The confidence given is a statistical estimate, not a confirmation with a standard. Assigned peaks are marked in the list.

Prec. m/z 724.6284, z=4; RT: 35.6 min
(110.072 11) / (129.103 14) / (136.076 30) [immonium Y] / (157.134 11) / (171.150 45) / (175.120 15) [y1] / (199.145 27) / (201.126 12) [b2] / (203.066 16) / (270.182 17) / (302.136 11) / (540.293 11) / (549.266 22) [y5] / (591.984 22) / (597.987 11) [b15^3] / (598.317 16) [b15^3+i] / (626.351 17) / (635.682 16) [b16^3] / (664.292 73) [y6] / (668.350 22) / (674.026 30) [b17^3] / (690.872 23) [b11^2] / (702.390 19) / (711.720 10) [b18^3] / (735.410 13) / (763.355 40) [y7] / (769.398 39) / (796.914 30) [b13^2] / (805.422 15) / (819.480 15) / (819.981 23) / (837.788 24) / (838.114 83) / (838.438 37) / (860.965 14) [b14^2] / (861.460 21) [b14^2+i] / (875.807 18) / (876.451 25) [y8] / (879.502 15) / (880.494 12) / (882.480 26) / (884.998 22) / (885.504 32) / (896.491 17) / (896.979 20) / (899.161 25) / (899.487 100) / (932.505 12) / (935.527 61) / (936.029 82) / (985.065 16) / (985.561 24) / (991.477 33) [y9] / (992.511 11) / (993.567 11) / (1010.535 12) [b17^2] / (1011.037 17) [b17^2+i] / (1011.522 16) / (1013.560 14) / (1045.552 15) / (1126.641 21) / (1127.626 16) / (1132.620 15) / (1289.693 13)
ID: LSDRYITDRFLPDKAIDLVDEASSR
Confidence in the match: probable
Next best: nothing close
Formula: C126H203N35O43; Calculated mass: 2894.4774 Da; Error: +2.4 ppm; Explained intensity: 29%; Neutral mass: 2894.484 Da; Stretches of unproven order: L1-S2, D3-L11, P12-D13, E21-S24

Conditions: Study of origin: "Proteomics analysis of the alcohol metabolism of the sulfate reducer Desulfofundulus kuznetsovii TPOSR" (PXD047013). Sample: Desulfofundulus sp. TPOSR. Recorded for this sample: strain: TPOSR (DSM 110707); genome: GCF_011393055.1; material: cells; treatment: lactate (20 mM) as electron donor; time: mid-exponential phase. Proteolysis: trypsin. Run on Orbitrap Exploris 480, fragmented with HCD.